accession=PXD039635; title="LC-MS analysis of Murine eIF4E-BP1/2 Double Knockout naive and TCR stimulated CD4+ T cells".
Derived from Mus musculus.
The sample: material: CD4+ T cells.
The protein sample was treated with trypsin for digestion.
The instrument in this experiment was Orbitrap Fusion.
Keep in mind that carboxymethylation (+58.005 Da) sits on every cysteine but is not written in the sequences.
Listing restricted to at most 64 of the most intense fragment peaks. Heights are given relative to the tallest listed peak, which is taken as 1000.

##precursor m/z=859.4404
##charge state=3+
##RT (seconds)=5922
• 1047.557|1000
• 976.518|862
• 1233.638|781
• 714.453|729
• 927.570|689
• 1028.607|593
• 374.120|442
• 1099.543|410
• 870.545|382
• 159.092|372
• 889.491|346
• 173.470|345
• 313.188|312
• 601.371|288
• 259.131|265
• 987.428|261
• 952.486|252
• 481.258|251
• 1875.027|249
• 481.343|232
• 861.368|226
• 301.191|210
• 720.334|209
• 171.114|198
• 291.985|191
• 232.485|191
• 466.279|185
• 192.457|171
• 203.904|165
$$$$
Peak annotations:
171.114 b2
301.191 y5++
313.188 b4
601.371 y5
714.453 y6
870.545 y8
927.570 y9
1028.607 y10
First choice: IGAAIQEELGYNCQTGGVIAEILR
Posterior probability: 90%
Competing matches: none
Mods: only the fixed ones | Monoisotopic mass: 2575.2952 Da | Error: +1.6 ppm | Bonds covered: 7 of 23 | Protein match: Nucleolar protein 56 (Nop56, Q9D6Z1) | Residues: 100-123